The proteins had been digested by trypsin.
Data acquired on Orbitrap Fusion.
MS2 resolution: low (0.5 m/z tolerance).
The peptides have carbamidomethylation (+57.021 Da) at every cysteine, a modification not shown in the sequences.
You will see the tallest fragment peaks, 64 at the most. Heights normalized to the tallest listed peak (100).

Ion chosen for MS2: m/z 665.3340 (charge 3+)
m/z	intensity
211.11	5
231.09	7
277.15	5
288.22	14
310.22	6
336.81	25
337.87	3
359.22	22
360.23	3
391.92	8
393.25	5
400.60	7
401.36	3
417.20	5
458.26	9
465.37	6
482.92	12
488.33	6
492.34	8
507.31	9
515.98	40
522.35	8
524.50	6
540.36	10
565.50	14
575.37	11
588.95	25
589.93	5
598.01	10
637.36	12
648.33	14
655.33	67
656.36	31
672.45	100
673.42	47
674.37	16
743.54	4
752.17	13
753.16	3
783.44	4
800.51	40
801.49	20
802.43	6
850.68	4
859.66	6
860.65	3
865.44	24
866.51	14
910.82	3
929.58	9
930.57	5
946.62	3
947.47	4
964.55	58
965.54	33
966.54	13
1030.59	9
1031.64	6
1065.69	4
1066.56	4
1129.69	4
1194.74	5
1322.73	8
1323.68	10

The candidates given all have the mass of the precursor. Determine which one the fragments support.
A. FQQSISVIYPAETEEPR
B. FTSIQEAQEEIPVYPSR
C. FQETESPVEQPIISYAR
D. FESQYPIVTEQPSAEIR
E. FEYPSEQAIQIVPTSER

Answer: D (FESQYPIVTEQPSAEIR). Count the b and y ions that match: 4 for A, 2 for B, 2 for C, 24 for D and 10 for E.

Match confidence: firm
Annotation: 288.22 [y2 +IR] | 417.20 [y3 +E] | 488.33 [y4 +A] | 575.37 [y5 +S] | 672.45 [y6 +P] | 336.81 [y6 2+] | 800.51 [y7 +Q] | 929.58 [y8 +E] | 465.37 [y8 2+] | 1030.59 [y9 +T] | 515.98 [y9 2+] | 1129.69 [y10 +V] | 565.50 [y10 2+] | 752.17 [y13 2+ +YPI] | 859.66 [y15 2+ +SQ] | 277.15 [b2 +FE] | 492.34 [b4 +SQ] | 655.33 [b5 +Y] | 865.44 [b7 +PI] | 964.55 [b8 +V] | 482.92 [b8 2+] | 1065.69 [b9 +T] | 1194.74 [b10 +E] | 598.01 [b10 2+] | 783.44 [y7-NH3] | 850.68 [y15-H2O 2+] | 637.36 [b5-H2O] | 947.47 [b8-NH3] | 524.50 [b9-H2O 2+] | 588.95 [b10-H2O 2+] | 1322.73 [b11 or y12-NH3] | 656.36 [b5 M+1] | 673.42 [y6 M+1] | 801.49 [y7 M+1] | 866.51 [b7 M+1] | 930.57 [y8 M+1] | 965.54 [b8 M+1] | 1031.64 [y9 M+1]